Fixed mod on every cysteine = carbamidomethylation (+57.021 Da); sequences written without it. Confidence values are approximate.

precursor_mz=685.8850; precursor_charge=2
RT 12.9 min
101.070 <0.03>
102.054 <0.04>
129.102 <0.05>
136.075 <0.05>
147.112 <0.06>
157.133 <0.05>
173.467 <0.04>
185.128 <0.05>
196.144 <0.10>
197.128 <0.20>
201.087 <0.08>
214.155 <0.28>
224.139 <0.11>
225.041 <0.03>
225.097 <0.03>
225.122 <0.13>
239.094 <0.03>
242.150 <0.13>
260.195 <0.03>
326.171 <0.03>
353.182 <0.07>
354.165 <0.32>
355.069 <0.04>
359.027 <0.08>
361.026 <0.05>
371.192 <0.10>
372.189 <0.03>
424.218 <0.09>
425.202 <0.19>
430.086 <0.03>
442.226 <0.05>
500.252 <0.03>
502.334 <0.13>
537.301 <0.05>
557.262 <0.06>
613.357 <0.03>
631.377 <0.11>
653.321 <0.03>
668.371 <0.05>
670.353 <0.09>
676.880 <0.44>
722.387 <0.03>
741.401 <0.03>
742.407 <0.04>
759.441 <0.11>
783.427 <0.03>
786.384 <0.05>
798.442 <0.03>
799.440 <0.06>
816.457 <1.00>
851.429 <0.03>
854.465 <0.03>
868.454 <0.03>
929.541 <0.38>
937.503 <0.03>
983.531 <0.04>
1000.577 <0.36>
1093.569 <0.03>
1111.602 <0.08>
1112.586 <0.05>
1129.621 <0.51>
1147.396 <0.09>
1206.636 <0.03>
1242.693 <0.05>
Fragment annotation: 101.070 is a_1+ | 102.054 is immonium E | 129.102 is y_1-H2O+ | 147.112 is y_1+ | 157.133 is AL-CO internal | 185.128 is AL internal | 201.087 is EA internal | 214.155 is a_2+ | 224.139 is b_2-H2O+ | 225.122 is b_2-NH3+ | 242.150 is b_2+ | 260.195 is y_2+ | 353.182 is b_3-H2O+ | 354.165 is b_3-NH3+ | 371.192 is b_3+ | 372.189 is EK(gg) internal | 424.218 is b_4-H2O+ | 425.202 is b_4-NH3+ | 442.226 is b_4+ | 502.334 is y_3+ | 537.301 is b_5-H2O+ | 631.377 is y_4+ | 676.880 is precursor-H2O++ | 722.387 is b_7-H2O+ | 742.407 is y_5-NH3+ | 759.441 is y_5+ | 798.442 is y_6-H2O+ | 816.457 is y_6+ | 851.429 is b_8-H2O+ | 929.541 is y_7+ | 1000.577 is y_8+ | 1093.569 is b_9-H2O+ | 1111.602 is y_9-H2O+ | 1112.586 is y_9-NH3+ | 1129.621 is y_9+ | 1206.636 is b_10-H2O+ | 1242.693 is y_10+
Peptide call: QLEALGQEK(gg)LK
Certainty: secure
Chemical formula: C59H103N17O20 | Matched intensity: 79% | Protein: Keratin, type II cytoskeletal 8 (Krt8, P11679) | Location: 156-166 | Precursor neutral mass: 1369.755 Da

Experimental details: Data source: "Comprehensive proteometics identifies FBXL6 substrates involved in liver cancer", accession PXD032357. Biological source: Mus musculus. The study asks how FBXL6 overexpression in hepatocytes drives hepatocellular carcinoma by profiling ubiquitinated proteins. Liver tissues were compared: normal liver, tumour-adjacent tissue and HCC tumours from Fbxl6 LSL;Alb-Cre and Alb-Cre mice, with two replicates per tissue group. Sample details: material: liver tissue; health: hepatocellular carcinoma. Protease: trypsin. The instrument was Orbitrap Fusion, and the fragmentation method was HCD.